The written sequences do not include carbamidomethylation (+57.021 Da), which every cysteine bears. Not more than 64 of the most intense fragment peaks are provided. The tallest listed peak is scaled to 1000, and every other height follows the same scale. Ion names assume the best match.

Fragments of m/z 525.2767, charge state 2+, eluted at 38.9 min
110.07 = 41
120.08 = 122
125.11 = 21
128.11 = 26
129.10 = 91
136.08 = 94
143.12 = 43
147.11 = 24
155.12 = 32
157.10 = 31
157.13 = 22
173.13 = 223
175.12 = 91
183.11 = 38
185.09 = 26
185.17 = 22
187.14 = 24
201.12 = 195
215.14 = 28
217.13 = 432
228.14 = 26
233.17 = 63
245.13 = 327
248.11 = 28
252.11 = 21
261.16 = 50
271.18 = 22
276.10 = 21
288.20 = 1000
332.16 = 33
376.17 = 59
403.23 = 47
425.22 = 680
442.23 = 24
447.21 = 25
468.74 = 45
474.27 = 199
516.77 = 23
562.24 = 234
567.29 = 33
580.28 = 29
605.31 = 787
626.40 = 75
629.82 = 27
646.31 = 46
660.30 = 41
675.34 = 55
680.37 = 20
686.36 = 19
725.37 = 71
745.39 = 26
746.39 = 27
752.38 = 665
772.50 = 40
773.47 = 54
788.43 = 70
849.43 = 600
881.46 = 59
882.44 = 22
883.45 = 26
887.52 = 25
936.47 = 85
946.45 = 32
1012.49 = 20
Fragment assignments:
y1 +R	175.12
y2 +I	288.20
y3 +D	403.23
y4 +A	474.27
y5 +M	605.31
y6 +F	752.38
y7 +P	849.43
y7 2+	425.22
y8 +S	936.47
y8 2+	468.74
b2 +LS	201.12
y2-NH3	271.18
b2-H2O	183.11
a2	173.13
parent-NH3 2+	516.77
internal SP-CO	157.10
internal SP	185.09
internal PF-CO	217.13
internal PF	245.13
internal SPF	332.16
internal PFM	376.17
internal PFMA	447.21
internal PFMAD	562.24
immonium F	120.08
Match: LSPFMADIR
Chance of being right: 99%
Mods: none | Calculated monoisotopic mass: 1048.5376 Da | Error: +1.2 ppm | Cleavages seen: 8 of 8 | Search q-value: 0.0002 | Protein: Filamin-A (FLNA, P21333) | Location: 656-664 | Species: Homo sapiens | Residues the ladder does not order: none

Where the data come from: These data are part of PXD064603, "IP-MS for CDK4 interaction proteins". The origin of the sample is Homo sapiens. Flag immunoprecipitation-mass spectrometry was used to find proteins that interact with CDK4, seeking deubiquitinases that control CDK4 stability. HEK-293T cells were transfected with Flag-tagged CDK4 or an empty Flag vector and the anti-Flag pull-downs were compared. Experimental condition: strain: HEK-293T; material: cells; genotype: Flag-CDK4 overexpression; treatment: anti-Flag immunoprecipitation; time: 48 h after transfection; extract: Flag M2-agarose pull-down, SDS-PAGE. The enzyme used for digestion was trypsin. These are HCD spectra acquired on Orbitrap Fusion Lumos.